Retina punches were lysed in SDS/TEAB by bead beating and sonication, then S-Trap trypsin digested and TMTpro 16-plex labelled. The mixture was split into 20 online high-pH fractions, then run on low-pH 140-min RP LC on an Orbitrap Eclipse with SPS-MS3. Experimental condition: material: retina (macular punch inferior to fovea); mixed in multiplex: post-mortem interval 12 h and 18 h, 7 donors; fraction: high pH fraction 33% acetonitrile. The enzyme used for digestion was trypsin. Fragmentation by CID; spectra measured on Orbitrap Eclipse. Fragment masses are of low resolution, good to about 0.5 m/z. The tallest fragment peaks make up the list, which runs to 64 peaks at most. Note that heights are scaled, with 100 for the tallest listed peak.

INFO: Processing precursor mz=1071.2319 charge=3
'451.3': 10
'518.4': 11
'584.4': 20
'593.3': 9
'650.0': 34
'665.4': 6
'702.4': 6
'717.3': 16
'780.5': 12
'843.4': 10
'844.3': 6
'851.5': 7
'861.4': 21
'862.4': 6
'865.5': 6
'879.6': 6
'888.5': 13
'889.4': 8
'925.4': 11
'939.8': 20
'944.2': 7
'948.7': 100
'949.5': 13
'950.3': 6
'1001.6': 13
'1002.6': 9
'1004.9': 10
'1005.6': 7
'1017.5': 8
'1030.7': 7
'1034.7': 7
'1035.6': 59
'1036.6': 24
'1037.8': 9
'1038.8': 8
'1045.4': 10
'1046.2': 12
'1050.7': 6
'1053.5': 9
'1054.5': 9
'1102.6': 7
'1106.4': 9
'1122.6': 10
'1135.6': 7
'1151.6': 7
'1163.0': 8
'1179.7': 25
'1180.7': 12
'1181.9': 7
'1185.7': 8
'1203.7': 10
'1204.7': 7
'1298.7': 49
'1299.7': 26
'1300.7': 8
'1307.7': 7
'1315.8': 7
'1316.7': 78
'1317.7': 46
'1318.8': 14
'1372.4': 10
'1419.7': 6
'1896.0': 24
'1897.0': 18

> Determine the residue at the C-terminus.
Lysine (K)

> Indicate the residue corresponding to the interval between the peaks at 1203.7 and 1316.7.
A gap of 113.0 fits leucine or isoleucine (L/I), residue mass 113.1.

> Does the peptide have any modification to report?
Yes, it is modified: a TMTpro tag on the N-terminus and a TMTpro tag on K23.

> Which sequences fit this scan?
[+304.2071]-YSFWLTTIPEQSFQGSPSADTLK[+304.2071]
ID confidence: confident

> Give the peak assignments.
451.3 is y1, 518.4 is y7 2+, 665.4 is y3, 702.4 is b3, 780.5 is y4, 851.5 is y5, 879.6 is b12 2+, 888.5 is b4, 889.4 is b4 13C, 944.2 is b13-H2O 2+, 948.7 is y15 2+, 1001.6 is b5, 1002.6 is b5 13C, 1004.9 is y16 2+, 1035.6 is y7, 1036.6 is y7 13C, 1045.4 is b15 2+, 1102.6 is b6, 1106.4 is y18 2+, 1122.6 is y8, 1163.0 is y19 2+, 1179.7 is y9, 1180.7 is y9 13C, 1185.7 is b7-H2O, 1203.7 is b7, 1204.7 is b7 13C, 1298.7 is b8-H2O, 1299.7 is b8-H2O 13C, 1307.7 is y10, 1315.8 is b21-H2O 2+, 1316.7 is b8, 1317.7 is b8 13C, 1372.4 is b22-H2O 2+ or y22 2+, 1896.0 is y15, 1897.0 is y15 13C